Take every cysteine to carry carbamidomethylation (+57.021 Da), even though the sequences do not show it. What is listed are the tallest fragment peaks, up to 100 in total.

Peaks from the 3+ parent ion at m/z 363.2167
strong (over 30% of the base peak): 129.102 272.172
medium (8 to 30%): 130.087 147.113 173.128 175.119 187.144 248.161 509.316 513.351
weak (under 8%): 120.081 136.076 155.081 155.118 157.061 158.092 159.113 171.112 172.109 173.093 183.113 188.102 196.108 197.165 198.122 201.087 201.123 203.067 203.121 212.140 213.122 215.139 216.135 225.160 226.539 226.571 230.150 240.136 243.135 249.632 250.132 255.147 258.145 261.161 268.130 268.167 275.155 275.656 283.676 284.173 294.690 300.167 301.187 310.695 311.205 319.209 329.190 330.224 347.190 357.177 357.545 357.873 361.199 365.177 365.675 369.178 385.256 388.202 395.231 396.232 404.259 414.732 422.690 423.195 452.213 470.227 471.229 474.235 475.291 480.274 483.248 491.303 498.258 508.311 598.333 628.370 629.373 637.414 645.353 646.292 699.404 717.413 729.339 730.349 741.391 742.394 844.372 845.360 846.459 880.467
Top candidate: KLEELKAEK (90%)
PTMs: none
Chemical formula: C48H86N12O16
Monoisotopic mass: 1086.6285 Da
Error: -0.2 ppm
Cleavages seen: 7 of 8
Protein's organism: Fervidobacterium pennivorans
Residues whose order the peaks leave open: A7-E8
Fragment ions: y1 147.113, y3 347.190, y4 475.291, y5(2+) 294.690, y6 717.413, y7 846.459, y8(2+) 480.274, y1-H2O 129.102, y1-NH3 130.087, y2-H2O 258.145, y6-H2O 699.404, y7-H2O(2+) 414.732, b2-NH3 225.160, b4-NH3 483.248, p-NH3(3+) 357.545

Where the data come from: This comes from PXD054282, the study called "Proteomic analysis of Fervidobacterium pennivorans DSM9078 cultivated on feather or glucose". The sample analysed here came from Fervidobacterium pennivorans DSM 9078. Conditions of this sample: strain: DSM 9078; genome: CP003260. Digest: trypsin. Instrument: Orbitrap Exploris 480.